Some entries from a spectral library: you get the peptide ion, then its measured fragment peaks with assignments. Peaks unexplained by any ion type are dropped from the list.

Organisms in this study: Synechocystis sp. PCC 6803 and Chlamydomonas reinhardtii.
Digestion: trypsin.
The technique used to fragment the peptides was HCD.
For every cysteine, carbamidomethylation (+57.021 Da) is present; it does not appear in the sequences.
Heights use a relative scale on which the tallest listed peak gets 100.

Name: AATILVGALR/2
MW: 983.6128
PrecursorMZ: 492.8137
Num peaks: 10
175.118 12 y(1)
226.118 15 b(3)-H2O
244.129 25 b(3)
339.201 12 b(4)-H2O
416.261 47 y(4)
515.329 57 y(5)
611.383 7 y(6)-NH3
628.413 100 y(6)
741.495 24 y(7)
842.545 16 y(8)
Assignment confidence: 0.99

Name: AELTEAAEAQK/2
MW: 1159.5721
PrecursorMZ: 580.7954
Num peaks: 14
129.102 16 y(1)-H2O
173.092 60 a(2)
187.144 10 internal LT-CO
197.128 13 internal LT-H2O
201.087 100 b(2)
215.138 17 internal LT
258.145 17 y(2)-NH3
314.171 13 b(3)
346.210 16 y(3)
546.289 23 y(5)
617.324 40 y(6)
746.364 34 y(7)
847.414 64 y(8)
960.494 22 y(9)
Assignment confidence: 0.99